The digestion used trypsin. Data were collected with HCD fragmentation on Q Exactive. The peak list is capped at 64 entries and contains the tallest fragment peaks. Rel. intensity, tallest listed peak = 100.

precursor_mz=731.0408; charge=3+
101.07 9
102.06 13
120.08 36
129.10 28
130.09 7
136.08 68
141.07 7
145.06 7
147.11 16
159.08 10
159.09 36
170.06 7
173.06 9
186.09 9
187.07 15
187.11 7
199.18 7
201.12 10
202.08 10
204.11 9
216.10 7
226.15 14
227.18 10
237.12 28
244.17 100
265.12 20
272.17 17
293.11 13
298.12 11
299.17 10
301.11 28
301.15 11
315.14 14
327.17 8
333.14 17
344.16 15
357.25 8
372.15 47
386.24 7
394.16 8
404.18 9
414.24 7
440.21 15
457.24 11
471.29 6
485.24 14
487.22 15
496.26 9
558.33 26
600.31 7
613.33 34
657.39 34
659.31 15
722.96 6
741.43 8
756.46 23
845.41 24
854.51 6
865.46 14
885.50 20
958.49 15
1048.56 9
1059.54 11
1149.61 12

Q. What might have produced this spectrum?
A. GENAIWQSGVTYEVVSNIPK (0.99)

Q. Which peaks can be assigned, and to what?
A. 147.11 (y1); 244.17 (y2); 357.25 (y3); 471.29 (y4); 558.33 (y5); 657.39 (y6); 756.46 (y7); 885.50 (y8); 1048.56 (y9); 1149.61 (y10); 187.07 (b2); 301.11 (b3); 372.15 (b4); 485.24 (b5); 129.10 (y1-H2O); 130.09 (y1-NH3); 226.15 (y2-H2O); 159.08 (a2); 344.16 (a4); 457.24 (a5); 145.06 (internal-SG); 186.09 (internal-NA); 187.11 (internal-VS); 201.12 (internal-VT); 202.08 (internal-SN); 216.10 (internal-QS); 237.12 (internal-TY-CO); 265.12 (internal-TY); 293.11 (internal-YE); 299.17 (internal-NAI); 301.15 (internal-VSN); 394.16 (internal-TYE); 414.24 (internal-VSNI); 101.07 (imm Q); 102.06 (imm E); 136.08 (imm Y); 159.09 (imm W)

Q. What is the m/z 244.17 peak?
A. m/z 244.17 is y2: the last 2 residues (PK), charge 1+.

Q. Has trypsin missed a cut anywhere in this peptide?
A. There are none.

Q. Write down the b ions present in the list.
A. b2, b3, b4 and b5.